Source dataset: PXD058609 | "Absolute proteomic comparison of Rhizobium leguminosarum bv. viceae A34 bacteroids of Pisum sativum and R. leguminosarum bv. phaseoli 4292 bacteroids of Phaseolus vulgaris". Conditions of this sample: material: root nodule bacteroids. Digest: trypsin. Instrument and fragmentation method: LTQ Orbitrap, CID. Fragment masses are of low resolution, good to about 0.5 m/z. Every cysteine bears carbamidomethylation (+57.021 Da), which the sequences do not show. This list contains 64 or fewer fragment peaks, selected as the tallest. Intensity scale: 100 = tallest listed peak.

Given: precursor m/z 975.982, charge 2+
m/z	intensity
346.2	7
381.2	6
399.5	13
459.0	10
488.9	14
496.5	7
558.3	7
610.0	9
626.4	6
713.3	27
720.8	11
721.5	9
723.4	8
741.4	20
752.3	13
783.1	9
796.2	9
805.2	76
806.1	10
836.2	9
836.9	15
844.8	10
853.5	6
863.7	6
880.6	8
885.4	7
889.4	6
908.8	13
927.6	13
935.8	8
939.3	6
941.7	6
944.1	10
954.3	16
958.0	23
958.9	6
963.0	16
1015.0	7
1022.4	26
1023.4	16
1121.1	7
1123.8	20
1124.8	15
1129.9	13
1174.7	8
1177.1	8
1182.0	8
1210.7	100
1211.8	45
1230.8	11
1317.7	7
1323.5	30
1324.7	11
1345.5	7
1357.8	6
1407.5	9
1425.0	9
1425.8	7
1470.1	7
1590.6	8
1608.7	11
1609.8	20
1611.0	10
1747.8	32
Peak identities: 1210.7 = y11; 805.2 = y15^2; 1211.8 = y11 13C; 1747.8 = b17; 1323.5 = y12; 713.3 = a8 or y13^2; 1022.4 = y9; 741.4 = b8; 1023.4 = y9 13C; 1608.7 = y15; 1324.7 = y12 13C; 836.2 = y8; 721.5 = y7; 723.4 = b8-H2O; 1590.6 = y15-H2O; 1345.5 = b13; 346.2 = y4; 1317.7 = a13; 853.5 = y16-H2O^2
Top candidate: AGVDPSTISTWDDFIAAGK
Confidence: confident
Modifications: none | Molecular formula: C87H131N21O30 | Share of listed intensity explained: 50% | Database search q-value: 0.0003 | Measured neutral mass: 1949.949 Da | Order not shown by the fragments: A1-D4, P5-T7, S9-T10, F14-I15, G18-K19